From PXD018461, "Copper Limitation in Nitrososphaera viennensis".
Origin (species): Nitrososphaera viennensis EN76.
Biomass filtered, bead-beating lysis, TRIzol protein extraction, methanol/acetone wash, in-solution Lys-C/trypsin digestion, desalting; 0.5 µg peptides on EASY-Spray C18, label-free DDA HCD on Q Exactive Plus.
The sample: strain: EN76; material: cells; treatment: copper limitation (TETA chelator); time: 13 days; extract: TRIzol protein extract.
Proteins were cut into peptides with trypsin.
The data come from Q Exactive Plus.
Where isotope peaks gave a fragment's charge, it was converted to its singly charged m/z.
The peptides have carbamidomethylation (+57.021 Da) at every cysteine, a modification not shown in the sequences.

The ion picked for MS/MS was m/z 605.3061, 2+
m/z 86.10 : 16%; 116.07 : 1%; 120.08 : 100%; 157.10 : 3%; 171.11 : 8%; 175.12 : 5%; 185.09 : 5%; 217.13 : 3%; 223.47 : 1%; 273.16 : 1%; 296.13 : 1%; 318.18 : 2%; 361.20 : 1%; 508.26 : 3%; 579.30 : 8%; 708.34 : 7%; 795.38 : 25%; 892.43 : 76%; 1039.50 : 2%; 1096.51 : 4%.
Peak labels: imm(L/I) (86.10); imm(F) (120.08); int PS-CO (157.10); b2 (171.11); y1 (175.12); int PS (185.09); b3 (318.18); y2 (361.20); y3 (508.26); y4 (579.30); y5 (708.34); y6 (795.38); y7 (892.43); y8 (1039.50); y9 (1096.51)
Sequences that fit:
- LGFPSEAFWR - confident
Modifications: none; Theoretical neutral mass: 1208.5978 Da; Matched intensity: 97%; Bonds covered: 9 of 9; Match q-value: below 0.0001; Protein's organism: Nitrososphaera viennensis